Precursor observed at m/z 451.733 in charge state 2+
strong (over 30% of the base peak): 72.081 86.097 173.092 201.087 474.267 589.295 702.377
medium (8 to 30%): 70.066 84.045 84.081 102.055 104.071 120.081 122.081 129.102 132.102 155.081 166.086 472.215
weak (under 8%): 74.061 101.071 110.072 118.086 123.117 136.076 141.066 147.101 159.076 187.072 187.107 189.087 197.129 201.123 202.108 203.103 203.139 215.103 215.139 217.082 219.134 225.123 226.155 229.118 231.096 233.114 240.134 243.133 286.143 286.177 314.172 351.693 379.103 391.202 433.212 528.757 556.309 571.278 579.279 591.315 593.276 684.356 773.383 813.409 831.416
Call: AELDGREL
Match confidence: confident
Modifications: none
Molecular formula: C37H63N11O15
Theoretical neutral mass: 901.4505 Da
Share of listed intensity explained: 59%
Bonds covered: 5 of 7
Protein's organism: Homo sapiens
Observed mass: 901.451 Da
Order taken from the database: G5-E7
Labelled peaks: 84.045 (immonium E-H2O), 86.097 (immonium L/I), 102.055 (immonium E), 132.102 (y(1)+), 173.092 (a(2)+), 201.087 (b(2)+), 201.123 (internal-LD-CO), 229.118 (internal-LD), 243.133 (y(2)-H2O+), 286.143 (y(5)-H2O++), 286.177 (a(3)+), 314.172 (b(3)+), 351.693 (y(6)++), 474.267 (y(4)+), 571.278 (y(5)-H2O+), 589.295 (y(5)+), 702.377 (y(6)+), 813.409 (y(7)-H2O+), 831.416 (y(7)+)

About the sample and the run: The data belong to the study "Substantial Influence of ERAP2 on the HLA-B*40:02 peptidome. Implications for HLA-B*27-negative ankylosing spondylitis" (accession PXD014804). Sample organism: Homo sapiens. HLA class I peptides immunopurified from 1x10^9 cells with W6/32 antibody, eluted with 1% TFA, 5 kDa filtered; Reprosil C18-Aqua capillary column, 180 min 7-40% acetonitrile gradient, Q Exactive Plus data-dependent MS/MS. Experimental condition: strain: HMy2.C1R transfected with HLA-B*40:02; material: B lymphoblastoid cells; extract: HLA class I-bound peptides (W6/32 immunoaffinity, acid elution). Protease treatment was omitted before the peptides were measured. Peptide fragmentation: HCD.